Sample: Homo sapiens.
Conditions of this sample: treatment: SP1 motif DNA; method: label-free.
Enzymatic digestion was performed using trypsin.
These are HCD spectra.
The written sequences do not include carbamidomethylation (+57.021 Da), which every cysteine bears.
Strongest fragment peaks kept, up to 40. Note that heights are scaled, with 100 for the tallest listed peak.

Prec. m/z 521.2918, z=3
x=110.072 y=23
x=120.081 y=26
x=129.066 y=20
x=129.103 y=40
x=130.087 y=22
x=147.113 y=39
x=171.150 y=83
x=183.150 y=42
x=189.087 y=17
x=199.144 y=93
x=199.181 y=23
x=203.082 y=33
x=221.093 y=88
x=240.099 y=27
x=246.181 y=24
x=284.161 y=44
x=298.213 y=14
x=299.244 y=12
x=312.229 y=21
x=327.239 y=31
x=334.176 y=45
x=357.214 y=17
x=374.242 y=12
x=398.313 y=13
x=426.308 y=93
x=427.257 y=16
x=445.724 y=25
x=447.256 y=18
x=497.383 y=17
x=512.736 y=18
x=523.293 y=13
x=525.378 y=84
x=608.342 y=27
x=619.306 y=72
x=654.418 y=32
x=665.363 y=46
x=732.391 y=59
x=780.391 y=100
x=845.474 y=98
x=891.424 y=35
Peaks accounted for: [(147.113, "y1+"), (246.181, "y2+"), (374.242, "y3+"), (608.342, "y5+"), (665.363, "y6+"), (780.391, "y7+"), (327.239, "b3+"), (426.308, "b4+"), (525.378, "b5+"), (654.418, "b6+"), (129.103, "y1-H2O+"), (130.087, "y1-NH3+"), (357.214, "y3-NH3+"), (891.424, "y8-NH3+"), (445.724, "y8-H2O++"), (299.244, "a3+"), (398.313, "a4+"), (497.383, "a5+"), (171.150, "int VV-CO"), (199.144, "int VV"), (298.213, "int VVV"), (427.257, "int VVVE"), (120.081, "immonium F")]
Rank 1: KVVVVEQN(+0.98)GSFQVK
Estimated probability: 99%
Modifications: deamidation on N8; Formula: C70H116N18O22; Precursor mass error: +1.5 ppm; Backbone bonds with an ion: 10 of 13; Organism: Homo sapiens; Observed mass: 1560.854 Da; Order taken from the database: K1-V3, S10-F11